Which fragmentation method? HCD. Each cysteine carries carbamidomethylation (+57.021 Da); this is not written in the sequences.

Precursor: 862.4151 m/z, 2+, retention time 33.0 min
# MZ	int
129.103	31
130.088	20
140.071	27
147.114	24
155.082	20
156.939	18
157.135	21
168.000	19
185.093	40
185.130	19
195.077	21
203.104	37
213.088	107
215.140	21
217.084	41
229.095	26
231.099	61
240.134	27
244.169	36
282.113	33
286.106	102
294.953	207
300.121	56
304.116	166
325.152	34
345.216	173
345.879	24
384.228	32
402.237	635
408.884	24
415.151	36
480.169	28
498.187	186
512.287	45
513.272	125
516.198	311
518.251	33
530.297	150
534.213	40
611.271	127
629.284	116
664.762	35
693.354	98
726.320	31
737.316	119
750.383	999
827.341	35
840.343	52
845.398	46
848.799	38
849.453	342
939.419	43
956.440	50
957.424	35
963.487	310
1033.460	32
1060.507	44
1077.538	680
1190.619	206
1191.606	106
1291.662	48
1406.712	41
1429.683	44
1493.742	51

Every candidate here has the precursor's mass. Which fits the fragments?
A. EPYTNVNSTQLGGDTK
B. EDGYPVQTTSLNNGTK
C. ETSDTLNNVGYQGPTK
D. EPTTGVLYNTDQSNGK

C, ETSDTLNNVGYQGPTK.

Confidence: confident
Peak annotations: {"147.114": "y1", "345.216": "y3", "402.237": "y4", "530.297": "y5", "693.354": "y6", "750.383": "y7", "849.453": "y8", "963.487": "y9", "1077.538": "y10", "1190.619": "y11", "1291.662": "y12", "1406.712": "y13", "1493.742": "y14", "231.099": "b2", "534.213": "b5", "129.103": "y1-H2O", "130.088": "y1-NH3", "384.228": "y4-H2O", "512.287": "y5-H2O", "513.272": "y5-NH3", "1060.507": "y10-NH3", "213.088": "b2-H2O", "300.121": "b3-H2O", "415.151": "b4-H2O", "516.198": "b5-H2O", "629.284": "b6-H2O", "956.440": "b9-H2O", "957.424": "b9-NH3", "203.104": "a2", "155.082": "internal-GP", "215.140": "internal-TL", "217.084": "internal-DT", "229.095": "internal-NN", "286.106": "internal-TSD-H2O", "304.116": "internal-TSD"}